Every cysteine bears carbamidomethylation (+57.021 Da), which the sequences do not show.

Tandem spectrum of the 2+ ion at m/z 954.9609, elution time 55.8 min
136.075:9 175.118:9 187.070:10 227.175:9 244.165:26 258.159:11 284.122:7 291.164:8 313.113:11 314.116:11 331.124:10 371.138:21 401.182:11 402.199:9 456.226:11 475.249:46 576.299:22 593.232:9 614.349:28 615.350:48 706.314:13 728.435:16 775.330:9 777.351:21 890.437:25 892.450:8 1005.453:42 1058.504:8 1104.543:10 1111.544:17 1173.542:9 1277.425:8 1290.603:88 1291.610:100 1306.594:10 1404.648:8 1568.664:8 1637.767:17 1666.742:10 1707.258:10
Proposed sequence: FEWRWVDIALECER
Probability correct: 0.99
Modifications: only the fixed ones | Formula: C87H125N23O24S | Theoretical neutral mass: 1907.8989 Da | Error: +4.4 ppm | Intensity explained: 43% | Measured neutral mass: 1907.907 Da | Order not fixed by the main ion series: F1-R4, E11-E13
Assigned peaks:
y1	175.118
int. WVD	401.182
y4	593.232
y5	706.314
y6	777.351
y7	890.437
y8	1005.453
y9	1104.543
y10	1290.603
y10+i	1291.610

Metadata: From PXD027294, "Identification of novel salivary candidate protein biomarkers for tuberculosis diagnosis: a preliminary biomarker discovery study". In terms of species, the sample is from Homo sapiens. The sample: material: saliva. The protease used was trypsin. Which instrument and fragmentation? Q Exactive and HCD.